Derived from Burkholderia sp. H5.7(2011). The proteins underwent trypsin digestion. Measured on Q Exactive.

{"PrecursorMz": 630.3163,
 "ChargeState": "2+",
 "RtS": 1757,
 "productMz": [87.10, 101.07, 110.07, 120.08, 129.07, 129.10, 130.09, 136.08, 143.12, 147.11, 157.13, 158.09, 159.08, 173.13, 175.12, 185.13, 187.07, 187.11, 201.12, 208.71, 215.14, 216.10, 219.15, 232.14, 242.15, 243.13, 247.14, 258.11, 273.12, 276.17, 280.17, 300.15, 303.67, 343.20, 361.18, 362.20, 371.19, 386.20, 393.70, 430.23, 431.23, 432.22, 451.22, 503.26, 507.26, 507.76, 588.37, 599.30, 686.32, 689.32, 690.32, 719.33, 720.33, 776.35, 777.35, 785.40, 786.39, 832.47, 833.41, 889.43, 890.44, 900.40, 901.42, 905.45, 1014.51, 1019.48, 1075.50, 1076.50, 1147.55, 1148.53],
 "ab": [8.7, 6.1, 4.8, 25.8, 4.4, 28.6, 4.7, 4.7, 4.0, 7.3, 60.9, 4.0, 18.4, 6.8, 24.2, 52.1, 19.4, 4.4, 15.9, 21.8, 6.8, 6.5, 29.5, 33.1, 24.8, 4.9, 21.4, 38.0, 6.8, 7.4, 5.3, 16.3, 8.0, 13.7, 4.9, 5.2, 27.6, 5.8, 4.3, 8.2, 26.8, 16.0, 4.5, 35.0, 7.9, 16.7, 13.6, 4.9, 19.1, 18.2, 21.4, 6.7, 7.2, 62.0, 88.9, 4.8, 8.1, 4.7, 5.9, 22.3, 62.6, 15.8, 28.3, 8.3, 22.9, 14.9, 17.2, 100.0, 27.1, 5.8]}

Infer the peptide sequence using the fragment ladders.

Precursor m/z = 630.3163, charge = 2+, neutral mass = 1258.618 Da.

The y-ion series, read from the C-terminus, with a start of 19.018 (water plus a proton):
y1 175.12: +156.10 = R
y2 232.14: +57.02 = G
y3 361.18: +129.04 = E
y4 432.22: +71.04 = A
y5 503.26: +71.04 = A
y6 689.32: +186.06 = E(+57.02)
y7 776.35: +87.03 = S
y8 889.43: +113.08 = L/I
y? 1075.50: +186.07 = possibly W, or A + D, or E + G (order not shown)
Last y ion to whole peptide (MH+): 184.13 = possibly A + L/I (order not shown)

b series from the N-terminal end, starting value H+ (1.007):
b2 185.13: +184.12 = possibly A + L/I (order not shown)
b3 242.15: +57.02 = G
b4 371.19: +129.04 = E

What the steps support is (184.12 Da)GELSE(+57.02)AAEGR; they leave the rest open. Each L may be isoleucine.

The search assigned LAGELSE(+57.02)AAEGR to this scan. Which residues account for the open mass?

184.12 = LA (calculated 184.121)
The peptide's calculated mass is 1258.615 Da.

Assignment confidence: probable
Peak assignments:
mz,ion
175.12,y1
232.14,y2
361.18,y3
432.22,y4
503.26,y5
689.32,y6
776.35,y7
889.43,y8
1075.50,y10
185.13,b2
242.15,b3
371.19,b4
158.09,y1-NH3
157.13,a2
343.20,a4
258.11,internal-AGE
300.15,internal-GEL